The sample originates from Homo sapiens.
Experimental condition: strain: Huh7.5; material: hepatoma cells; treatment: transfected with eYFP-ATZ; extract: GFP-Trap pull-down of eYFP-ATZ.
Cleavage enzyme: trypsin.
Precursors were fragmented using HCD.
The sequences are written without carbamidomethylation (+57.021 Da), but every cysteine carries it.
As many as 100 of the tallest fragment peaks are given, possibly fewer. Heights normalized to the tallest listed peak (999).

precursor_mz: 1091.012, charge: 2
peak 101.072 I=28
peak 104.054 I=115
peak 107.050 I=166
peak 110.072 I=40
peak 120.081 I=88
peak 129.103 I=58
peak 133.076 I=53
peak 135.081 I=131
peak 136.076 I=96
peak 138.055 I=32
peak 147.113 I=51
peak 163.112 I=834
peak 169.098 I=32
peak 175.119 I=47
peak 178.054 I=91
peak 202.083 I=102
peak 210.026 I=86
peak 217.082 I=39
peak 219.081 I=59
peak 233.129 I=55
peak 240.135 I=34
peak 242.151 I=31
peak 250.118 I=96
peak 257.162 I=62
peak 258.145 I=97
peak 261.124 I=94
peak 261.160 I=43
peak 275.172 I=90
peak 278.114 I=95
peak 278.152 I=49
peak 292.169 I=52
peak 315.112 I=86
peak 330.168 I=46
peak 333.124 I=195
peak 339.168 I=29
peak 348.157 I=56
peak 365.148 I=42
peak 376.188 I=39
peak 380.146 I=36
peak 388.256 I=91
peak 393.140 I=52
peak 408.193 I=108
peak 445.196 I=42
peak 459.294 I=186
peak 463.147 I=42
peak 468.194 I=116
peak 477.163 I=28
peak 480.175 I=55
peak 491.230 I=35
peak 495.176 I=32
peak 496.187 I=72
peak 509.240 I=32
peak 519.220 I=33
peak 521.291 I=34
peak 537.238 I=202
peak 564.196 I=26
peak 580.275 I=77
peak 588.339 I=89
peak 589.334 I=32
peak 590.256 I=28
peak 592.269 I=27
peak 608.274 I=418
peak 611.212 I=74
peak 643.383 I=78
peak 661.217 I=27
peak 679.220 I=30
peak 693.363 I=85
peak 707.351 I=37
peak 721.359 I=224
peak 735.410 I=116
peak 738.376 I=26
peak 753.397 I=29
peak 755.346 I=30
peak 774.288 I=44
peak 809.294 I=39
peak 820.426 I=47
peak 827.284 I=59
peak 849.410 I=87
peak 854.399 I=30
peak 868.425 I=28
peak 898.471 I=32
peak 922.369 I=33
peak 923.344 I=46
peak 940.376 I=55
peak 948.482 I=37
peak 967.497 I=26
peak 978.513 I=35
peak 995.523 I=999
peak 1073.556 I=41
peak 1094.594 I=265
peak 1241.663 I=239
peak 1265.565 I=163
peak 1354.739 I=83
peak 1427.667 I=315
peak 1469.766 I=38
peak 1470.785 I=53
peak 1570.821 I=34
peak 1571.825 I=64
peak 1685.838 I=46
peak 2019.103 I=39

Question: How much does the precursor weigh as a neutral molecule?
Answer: Neutral mass = 2 × (m/z − 1.00728) = 2180.009 Da.

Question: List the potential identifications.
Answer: MSNYDTDLFVPYFEAIQK - confident, 99%

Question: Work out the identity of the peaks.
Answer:
995.523: y8
608.274: int. PYFEA
1094.594: y9
1241.663: y10
721.359: int. PYFEAI
537.238: int. PYFE
333.124: b3
459.294: y4
1265.565: b11-H2O
735.410: y6
468.194: a4
104.054: immonium M
408.193: int. PYF
258.145: y2-NH3
136.076: immonium Y
388.256: y3
275.172: y2
588.339: y5
120.081: immonium F
315.112: b3-H2O
1354.739: y11
611.212: b5
496.187: b4
1571.825: y13 iso1
257.162: y2-H2O
219.081: b2
827.284: b7
129.103: y1-H2O
348.157: int. FEA
480.175: int. SNYD
940.376: b8
393.140: int. NYD
147.113: y1
330.168: int. TDL
1685.838: y14
923.344: b8-NH3
445.196: int. DTDL
365.148: int. SNY
376.188: int. DLF
1469.766: y12
380.146: int. YDT
1570.821: y13
922.369: b8-H2O
495.176: int. YDTD
898.471: y7
101.072: immonium Q

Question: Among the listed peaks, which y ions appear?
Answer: y1, y2, y3, y4, y5, y6, y7, y8, y9, y10, y11, y12, y13 and y14.

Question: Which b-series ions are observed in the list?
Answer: b2, b3, b4, b5, b7 and b8.